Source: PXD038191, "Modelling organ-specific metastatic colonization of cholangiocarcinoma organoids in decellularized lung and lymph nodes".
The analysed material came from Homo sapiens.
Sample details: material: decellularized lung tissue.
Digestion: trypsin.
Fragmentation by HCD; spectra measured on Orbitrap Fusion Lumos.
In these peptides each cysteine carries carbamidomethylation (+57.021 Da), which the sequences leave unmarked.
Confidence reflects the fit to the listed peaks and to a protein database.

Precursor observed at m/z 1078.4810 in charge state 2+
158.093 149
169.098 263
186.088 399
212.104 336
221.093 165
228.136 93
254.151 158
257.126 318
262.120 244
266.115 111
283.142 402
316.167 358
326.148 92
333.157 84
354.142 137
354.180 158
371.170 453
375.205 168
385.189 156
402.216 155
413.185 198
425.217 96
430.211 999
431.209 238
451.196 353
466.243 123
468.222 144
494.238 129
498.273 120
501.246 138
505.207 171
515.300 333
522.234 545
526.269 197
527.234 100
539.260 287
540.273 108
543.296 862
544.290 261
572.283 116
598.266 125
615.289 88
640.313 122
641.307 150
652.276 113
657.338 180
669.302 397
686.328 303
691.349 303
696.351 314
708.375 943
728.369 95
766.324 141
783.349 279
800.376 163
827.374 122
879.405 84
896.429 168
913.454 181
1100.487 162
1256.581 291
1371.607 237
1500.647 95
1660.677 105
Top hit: EIPGVCEN[+0.9840]GVCIN[+0.9840]M[+15.9949]VGSFR - 90%
Elemental formula: C89H142N24O32S3
Theoretical neutral mass: 2154.9384 Da
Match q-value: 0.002
Species: Homo sapiens
Precursor neutral mass: 2154.947 Da
Residues the ladder does not order: E1-V5, G9-V10, C11-I12, N13-V15, G16-R19
Identified fragments: 466.243 is y4 | 827.374 is y7 | 1100.487 is y9 | 1256.581 is y11 | 1371.607 is y12 | 1500.647 is y13 | 1660.677 is y14 | 158.093 is y1-NH3